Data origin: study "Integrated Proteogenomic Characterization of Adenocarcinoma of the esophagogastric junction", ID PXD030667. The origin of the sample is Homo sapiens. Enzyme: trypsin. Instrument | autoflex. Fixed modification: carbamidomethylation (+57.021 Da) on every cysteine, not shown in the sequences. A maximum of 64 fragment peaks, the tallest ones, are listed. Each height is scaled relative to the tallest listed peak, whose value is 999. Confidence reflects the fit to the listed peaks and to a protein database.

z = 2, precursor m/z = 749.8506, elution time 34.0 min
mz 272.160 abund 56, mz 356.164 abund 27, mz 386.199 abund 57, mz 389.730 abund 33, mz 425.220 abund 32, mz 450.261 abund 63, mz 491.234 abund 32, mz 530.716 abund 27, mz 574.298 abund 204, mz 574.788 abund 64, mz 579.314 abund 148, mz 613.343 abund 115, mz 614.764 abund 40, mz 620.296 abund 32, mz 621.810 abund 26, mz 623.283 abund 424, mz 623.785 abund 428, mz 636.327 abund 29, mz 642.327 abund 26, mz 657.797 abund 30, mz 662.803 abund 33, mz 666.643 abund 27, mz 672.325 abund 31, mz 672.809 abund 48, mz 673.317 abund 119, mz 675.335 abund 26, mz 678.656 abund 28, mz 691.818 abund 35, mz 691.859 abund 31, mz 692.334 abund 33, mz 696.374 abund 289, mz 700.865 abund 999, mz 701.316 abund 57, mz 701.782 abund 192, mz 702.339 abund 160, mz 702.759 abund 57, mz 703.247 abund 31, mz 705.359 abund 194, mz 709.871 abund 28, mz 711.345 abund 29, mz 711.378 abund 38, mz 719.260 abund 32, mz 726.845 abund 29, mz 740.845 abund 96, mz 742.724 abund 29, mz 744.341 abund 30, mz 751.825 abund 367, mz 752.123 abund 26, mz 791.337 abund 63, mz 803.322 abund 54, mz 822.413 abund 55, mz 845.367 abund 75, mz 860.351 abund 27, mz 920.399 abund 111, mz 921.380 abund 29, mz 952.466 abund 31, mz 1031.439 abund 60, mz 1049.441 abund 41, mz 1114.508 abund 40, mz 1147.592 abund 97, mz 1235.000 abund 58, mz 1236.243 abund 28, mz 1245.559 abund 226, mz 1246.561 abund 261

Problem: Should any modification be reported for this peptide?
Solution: Reportable modification: yes; phosphorylation on S8.

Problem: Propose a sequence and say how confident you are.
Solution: PGVPVEGS(ph)PGRNPGV - firm

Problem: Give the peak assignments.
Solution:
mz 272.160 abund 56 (y3), mz 356.164 abund 27 (unassigned), mz 386.199 abund 57 (y4), mz 389.730 abund 33 (unassigned), mz 425.220 abund 32 (unassigned), mz 450.261 abund 63 (unassigned), mz 491.234 abund 32 (unassigned), mz 530.716 abund 27 (unassigned), mz 574.298 abund 204 (y12-H3PO4^2), mz 574.788 abund 64 (unassigned), mz 579.314 abund 148 (b6), mz 613.343 abund 115 (unassigned), mz 614.764 abund 40 (y12-NH3^2), mz 620.296 abund 32 (unassigned), mz 621.810 abund 26 (unassigned), mz 623.283 abund 424 (y12^2), mz 623.785 abund 428 (y12^2+i), mz 636.327 abund 29 (b7), mz 642.327 abund 26 (b14-H3PO4^2), mz 657.797 abund 30 (unassigned), mz 662.803 abund 33 (b13^2), mz 666.643 abund 27 (unassigned), mz 672.325 abund 31 (unassigned), mz 672.809 abund 48 (y13^2), mz 673.317 abund 119 (unassigned), mz 675.335 abund 26 (unassigned), mz 678.656 abund 28 (unassigned), mz 691.818 abund 35 (unassigned), mz 691.859 abund 31 (unassigned), mz 692.334 abund 33 (y14-H2O^2), mz 696.374 abund 289 (y7), mz 700.865 abund 999 (precursor-H3PO4^2), mz 701.316 abund 57 (y14^2), mz 701.782 abund 192 (unassigned), mz 702.339 abund 160 (unassigned), mz 702.759 abund 57 (unassigned), mz 703.247 abund 31 (unassigned), mz 705.359 abund 194 (b8-H3PO4), mz 709.871 abund 28 (unassigned), mz 711.345 abund 29 (unassigned), mz 711.378 abund 38 (unassigned), mz 719.260 abund 32 (unassigned), mz 726.845 abund 29 (unassigned), mz 740.845 abund 96 (precursor-H2O^2), mz 742.724 abund 29 (unassigned), mz 744.341 abund 30 (unassigned), mz 751.825 abund 367 (unassigned), mz 752.123 abund 26 (unassigned), mz 791.337 abund 63 (unassigned), mz 803.322 abund 54 (b8), mz 822.413 abund 55 (y9-H3PO4), mz 845.367 abund 75 (y8-H2O), mz 860.351 abund 27 (unassigned), mz 920.399 abund 111 (y9), mz 921.380 abund 29 (unassigned), mz 952.466 abund 31 (unassigned), mz 1031.439 abund 60 (y10-H2O), mz 1049.441 abund 41 (y10), mz 1114.508 abund 40 (unassigned), mz 1147.592 abund 97 (y12-H3PO4), mz 1235.000 abund 58 (unassigned), mz 1236.243 abund 28 (unassigned), mz 1245.559 abund 226 (y12), mz 1246.561 abund 261 (y12+i)

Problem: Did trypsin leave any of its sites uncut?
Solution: Missed sites: 1, after R11.

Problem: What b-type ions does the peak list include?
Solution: b6, b7, b8 and b13.